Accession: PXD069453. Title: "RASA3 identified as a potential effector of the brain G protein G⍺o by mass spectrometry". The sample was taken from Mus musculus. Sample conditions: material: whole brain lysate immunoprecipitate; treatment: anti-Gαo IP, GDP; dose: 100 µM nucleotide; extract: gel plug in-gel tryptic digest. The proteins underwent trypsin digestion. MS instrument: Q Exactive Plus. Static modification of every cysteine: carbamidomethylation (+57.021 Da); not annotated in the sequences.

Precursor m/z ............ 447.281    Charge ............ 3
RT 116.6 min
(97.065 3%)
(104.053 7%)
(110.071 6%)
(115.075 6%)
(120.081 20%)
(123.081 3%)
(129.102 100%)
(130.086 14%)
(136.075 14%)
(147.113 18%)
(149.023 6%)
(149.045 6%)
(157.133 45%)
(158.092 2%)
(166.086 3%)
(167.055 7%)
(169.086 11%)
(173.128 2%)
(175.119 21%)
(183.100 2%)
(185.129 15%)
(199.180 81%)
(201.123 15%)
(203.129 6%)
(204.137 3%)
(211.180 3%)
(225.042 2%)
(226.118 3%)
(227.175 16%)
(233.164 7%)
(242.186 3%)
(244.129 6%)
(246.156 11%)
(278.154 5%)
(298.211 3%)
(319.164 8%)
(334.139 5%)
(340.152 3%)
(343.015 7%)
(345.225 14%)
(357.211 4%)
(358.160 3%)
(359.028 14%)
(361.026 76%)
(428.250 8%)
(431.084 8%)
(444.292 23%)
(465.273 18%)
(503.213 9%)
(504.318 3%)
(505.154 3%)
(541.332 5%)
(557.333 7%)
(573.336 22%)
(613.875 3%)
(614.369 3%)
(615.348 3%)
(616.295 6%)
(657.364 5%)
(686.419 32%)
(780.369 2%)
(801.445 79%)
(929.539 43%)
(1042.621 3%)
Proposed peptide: IIAIKDLEVVAR (99%)
Mods: none
Elemental formula: C61H110N16O17
Theoretical neutral mass: 1338.8235 Da
Cleavages seen: 11 of 11
Residues whose order the peaks leave open: none
Marked peaks: int(IA-CO) 157.133, y1-NH3 158.092, y1 175.119, int(IA) 185.129, a2 199.180, b2 227.175, int(IK) 242.186, int(KD) 244.129, y2 246.156, b3 298.211, int(DLE-H2O) 340.152, y3 345.225, int(IKD) 357.211, int(DLE) 358.160, int(AIKD) 428.250, y4 444.292, y8 2+ 465.273, y10 2+ 557.333, y5 573.336, y11 2+ 613.875, y6 686.419, y7 801.445, y8 929.539, y9 1042.621